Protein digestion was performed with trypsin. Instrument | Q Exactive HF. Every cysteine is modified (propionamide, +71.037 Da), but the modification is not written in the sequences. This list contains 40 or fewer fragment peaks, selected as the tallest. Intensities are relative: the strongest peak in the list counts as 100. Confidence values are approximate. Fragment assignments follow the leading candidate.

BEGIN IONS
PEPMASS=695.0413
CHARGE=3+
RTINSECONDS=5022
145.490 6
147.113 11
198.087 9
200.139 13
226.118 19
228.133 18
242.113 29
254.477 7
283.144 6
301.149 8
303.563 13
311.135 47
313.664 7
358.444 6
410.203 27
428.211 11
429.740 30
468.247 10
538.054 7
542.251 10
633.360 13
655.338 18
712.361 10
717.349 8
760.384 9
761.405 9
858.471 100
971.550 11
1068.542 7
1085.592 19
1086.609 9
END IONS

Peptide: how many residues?
18 residues in total.

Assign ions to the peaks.
147.113 (y_1 +K); 633.360 (y_5); 761.405 (y_6 +Q); 858.471 (y_7 +P); 429.740 (y_7 2+); 971.550 (y_8 +L); 1085.592 (y_9 +N); 242.113 (b_2 +[Acetyl]-AQ); 428.211 (b_4 +SV); 542.251 (b_5 +N); 655.338 (b_6 +I); 311.135 (b_3-H2O); 410.203 (b_4-H2O); 301.149 (a_3); 200.139 (int. NI-CO); 226.118 (int. PQ); 228.133 (int. NI); 712.361 (int. PQLEML)

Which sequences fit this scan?
[Acetyl]-AQSVNITELNLPQLEMLK
Estimated probability: 0.99
Could also be: -

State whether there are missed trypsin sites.
The peptide contains none.

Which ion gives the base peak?
m/z 858.471: y_7, the last 7 residues (PQLEMLK), charge 1+.